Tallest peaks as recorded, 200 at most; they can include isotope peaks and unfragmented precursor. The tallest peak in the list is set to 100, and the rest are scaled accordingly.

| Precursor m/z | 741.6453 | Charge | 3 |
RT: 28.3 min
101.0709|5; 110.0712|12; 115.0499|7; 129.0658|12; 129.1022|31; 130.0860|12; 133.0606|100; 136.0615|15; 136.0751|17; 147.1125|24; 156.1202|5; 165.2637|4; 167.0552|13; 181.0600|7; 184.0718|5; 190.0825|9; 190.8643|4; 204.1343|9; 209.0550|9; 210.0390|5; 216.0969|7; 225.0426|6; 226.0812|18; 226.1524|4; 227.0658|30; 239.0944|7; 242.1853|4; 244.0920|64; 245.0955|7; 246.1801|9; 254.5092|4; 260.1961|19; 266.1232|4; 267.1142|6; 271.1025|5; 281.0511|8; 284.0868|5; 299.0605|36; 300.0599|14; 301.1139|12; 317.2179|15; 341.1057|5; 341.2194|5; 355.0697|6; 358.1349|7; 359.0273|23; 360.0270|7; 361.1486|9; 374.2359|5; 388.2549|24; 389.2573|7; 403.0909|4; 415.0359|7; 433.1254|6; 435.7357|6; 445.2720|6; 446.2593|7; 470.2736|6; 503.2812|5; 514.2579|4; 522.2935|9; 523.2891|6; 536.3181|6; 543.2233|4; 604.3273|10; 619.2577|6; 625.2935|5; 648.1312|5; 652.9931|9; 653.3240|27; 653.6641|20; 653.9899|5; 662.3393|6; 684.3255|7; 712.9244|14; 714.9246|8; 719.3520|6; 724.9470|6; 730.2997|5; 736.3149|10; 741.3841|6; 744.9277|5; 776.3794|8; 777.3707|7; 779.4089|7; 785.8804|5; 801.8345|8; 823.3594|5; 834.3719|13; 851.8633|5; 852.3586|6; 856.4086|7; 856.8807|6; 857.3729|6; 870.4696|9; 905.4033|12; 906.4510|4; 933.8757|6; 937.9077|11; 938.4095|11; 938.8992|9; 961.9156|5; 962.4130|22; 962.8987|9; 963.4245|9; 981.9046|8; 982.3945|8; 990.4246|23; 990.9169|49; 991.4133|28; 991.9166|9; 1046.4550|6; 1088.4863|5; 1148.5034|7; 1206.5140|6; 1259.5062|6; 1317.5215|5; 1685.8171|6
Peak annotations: y(1) +K = 147.1125, y(2) +L = 260.1961, y(3) +G = 317.2179, y(4) +A = 388.2549, y(5) +D = 503.2812, y(6) +T = 604.3273, y(7) +D = 719.3520, y(8) +G = 776.3794, y(11) +DQE = 1148.5034, y(15) 2+ = 851.8633, y(17) 2+ +GY = 961.9156, y(18) 2+ +G = 990.4246, b(2) +DQ = 244.0920, b(3) +G = 301.1139, b(4) +G = 358.1349, y(1)-H2O = 129.1022, y(1)-NH3 = 130.0860, y(2)-H2O = 242.1853, y(18)-NH3 2+ = 981.9046, b(2)-H2O = 226.0812, b(2)-NH3 = 227.0658, b(3)-NH3 = 284.0868, b(4)-NH3 = 341.1057, a(2) = 216.0969, imm(Q) = 101.0709, imm(H) = 110.0712, imm(Y) = 136.0751, b(2) isotope = 245.0955, y(4) isotope = 389.2573, y(15) 2+ isotope = 852.3586
Peptide candidates:
1) DQGGYTM[Carbamidomethyl]HQDQEGDTDAGLK: outside chance, 35%
2) DQGGYTMH[Carbamidomethyl]QDQEGDTDAGLK: outside chance, 35%
3) anything else: outside chance, 30%
The doubt is over which residue is modified.
Observed mass: 2221.914 Da

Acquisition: Sample species: Homo sapiens. Experimental condition: material: recombinant tau 0N4R protein; genotype: wild type tau; treatment: PKA then SAPK4 phosphorylation. The peptides result from digestion with trypsin. These spectra were measured on Q Exactive.